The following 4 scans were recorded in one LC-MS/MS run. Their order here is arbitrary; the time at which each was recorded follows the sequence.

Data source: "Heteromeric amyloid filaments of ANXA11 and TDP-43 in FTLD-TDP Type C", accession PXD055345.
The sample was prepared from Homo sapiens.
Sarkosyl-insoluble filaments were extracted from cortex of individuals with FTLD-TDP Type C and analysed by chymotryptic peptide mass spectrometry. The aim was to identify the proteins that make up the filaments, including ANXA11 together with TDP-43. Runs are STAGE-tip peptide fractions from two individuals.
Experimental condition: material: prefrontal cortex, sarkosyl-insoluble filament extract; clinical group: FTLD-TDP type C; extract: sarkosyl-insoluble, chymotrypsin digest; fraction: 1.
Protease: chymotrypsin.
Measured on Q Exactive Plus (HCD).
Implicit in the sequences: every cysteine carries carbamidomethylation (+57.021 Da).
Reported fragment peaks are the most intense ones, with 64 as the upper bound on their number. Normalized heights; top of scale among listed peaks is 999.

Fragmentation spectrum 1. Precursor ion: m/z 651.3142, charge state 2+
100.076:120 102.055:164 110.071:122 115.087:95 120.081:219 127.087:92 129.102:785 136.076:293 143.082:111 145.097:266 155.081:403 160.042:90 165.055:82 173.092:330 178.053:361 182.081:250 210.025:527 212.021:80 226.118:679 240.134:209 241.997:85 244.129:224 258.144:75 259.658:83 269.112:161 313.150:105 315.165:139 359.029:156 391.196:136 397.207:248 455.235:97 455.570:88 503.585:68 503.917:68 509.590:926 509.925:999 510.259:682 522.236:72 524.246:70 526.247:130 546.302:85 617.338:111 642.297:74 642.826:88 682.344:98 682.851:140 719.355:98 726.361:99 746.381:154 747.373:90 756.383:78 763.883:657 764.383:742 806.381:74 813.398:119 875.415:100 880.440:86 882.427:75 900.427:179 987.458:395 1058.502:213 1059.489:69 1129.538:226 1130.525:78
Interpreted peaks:
m/z 182.081: y1 +Y
m/z 269.112: y2 +S
m/z 397.207: y3 +K
m/z 526.247: y4 +E
m/z 726.361: y6 +SL
m/z 813.398: y7 +S
m/z 900.427: y8 +S
m/z 987.458: y9 +S
m/z 1058.502: y10 +A
m/z 1129.538: y11 +A
m/z 173.092: b2 +AT
m/z 244.129: b3 +A
m/z 315.165: b4 +A
m/z 882.427: y8-H2O
m/z 155.081: b2-H2O
m/z 226.118: b3-H2O
m/z 145.097: a2
m/z 102.055: imm E
m/z 136.076: imm Y
Candidate: ATAASSSSLEKSY
Estimated probability: 99%
Elution time: 29.2 minutes

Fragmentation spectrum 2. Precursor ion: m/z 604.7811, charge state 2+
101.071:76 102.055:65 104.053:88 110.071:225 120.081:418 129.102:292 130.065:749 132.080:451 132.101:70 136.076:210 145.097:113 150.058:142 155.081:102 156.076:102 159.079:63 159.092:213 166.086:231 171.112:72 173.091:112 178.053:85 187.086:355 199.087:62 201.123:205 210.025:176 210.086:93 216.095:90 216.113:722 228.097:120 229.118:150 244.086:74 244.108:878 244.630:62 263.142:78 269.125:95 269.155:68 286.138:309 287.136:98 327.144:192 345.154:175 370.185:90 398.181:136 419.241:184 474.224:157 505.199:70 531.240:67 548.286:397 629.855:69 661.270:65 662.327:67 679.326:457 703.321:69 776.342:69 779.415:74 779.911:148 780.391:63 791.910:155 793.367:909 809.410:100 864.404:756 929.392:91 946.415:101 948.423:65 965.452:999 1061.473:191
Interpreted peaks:
m/z 150.058: y1 +M
m/z 263.142: y2 +I
m/z 419.241: y3 +R
m/z 548.286: y4 +E
m/z 679.326: y5 +M
m/z 793.367: y6 +N
m/z 864.404: y7 +A
m/z 965.452: y8 +T
m/z 244.108: b2 +GW
m/z 345.154: b3 +T
m/z 661.270: b6 +ANM
m/z 946.415: b8 +ER
m/z 776.342: y6-NH3
m/z 948.423: y8-NH3
m/z 474.224: y8-H2O++
m/z 327.144: b3-H2O
m/z 398.181: b4-H2O
m/z 929.392: b8-NH3
m/z 216.113: a2
m/z 145.097: internal-TA-CO
m/z 155.081: internal-TA-H2O
m/z 173.091: internal-TA
m/z 269.125: internal-TAN-H2O
m/z 287.136: internal-TAN
m/z 102.055: imm E
m/z 104.053: imm M
m/z 159.092: imm W
Candidate: GWTANMERIM
Estimated probability: 99%
Elution time: 86.7 minutes

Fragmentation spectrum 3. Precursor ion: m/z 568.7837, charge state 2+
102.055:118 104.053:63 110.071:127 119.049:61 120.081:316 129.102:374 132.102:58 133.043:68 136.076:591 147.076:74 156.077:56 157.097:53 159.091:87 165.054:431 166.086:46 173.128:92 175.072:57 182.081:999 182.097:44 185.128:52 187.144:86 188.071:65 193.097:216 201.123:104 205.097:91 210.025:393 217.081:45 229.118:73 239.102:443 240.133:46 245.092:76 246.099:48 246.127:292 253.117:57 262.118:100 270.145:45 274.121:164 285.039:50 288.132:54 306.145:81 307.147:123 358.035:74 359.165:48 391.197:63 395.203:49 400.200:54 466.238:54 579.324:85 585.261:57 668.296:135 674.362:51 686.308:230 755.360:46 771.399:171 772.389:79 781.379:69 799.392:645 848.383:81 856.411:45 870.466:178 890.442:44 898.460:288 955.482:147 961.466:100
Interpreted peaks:
m/z 182.081: y1 +Y
m/z 239.102: y2 +G
m/z 359.165: b3 +SRD
m/z 585.261: b5 +PE
m/z 686.308: b6 +T
m/z 799.392: b7 +L
m/z 400.200: b7++
m/z 898.460: b8 +V
m/z 955.482: b9 +G
m/z 668.296: b6-H2O
m/z 781.379: b7-H2O
m/z 391.197: b7-H2O++
m/z 771.399: a7
m/z 870.466: a8
m/z 129.102: internal-VG-CO
m/z 157.097: internal-VG
m/z 102.055: imm E
m/z 136.076: imm Y
Candidate: SRDPETLVGY
Estimated probability: 98%
Elution time: 57.0 minutes

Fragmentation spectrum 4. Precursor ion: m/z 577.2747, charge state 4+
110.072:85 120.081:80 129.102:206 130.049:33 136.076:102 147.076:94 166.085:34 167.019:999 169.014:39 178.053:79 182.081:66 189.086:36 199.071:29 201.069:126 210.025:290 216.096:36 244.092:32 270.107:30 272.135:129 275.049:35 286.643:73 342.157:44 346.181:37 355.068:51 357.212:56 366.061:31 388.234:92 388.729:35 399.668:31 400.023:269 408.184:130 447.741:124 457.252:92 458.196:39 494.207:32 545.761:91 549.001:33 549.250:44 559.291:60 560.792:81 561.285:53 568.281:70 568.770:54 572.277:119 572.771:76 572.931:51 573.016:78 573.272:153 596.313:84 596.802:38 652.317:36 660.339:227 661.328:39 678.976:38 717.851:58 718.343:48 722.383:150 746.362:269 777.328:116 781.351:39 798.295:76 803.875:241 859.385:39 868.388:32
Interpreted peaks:
m/z 447.741: y7++
m/z 560.792: y9++ +PE
m/z 596.313: y10++ +A
m/z 660.339: y11++ +Q
m/z 717.851: y12++ +D
m/z 746.362: y13++ +G
m/z 803.875: y14++ +D
m/z 272.135: b2 +RN[Deamidated]
m/z 457.252: b4 +GK
m/z 572.277: b5 +D
m/z 286.643: b5++
m/z 408.184: b7++ +QD
m/z 494.207: b9++ +GD
m/z 859.385: y15-NH3++
m/z 342.157: b6-NH3++
m/z 399.668: b7-NH3++
m/z 572.771: precursor-H2O++++
m/z 573.016: precursor-NH3++++
m/z 136.076: imm Y
Candidate: RN[Deamidated]GKDQDGDQAPEYRGRTEL
Estimated probability: 98%
Elution time: 31.4 minutes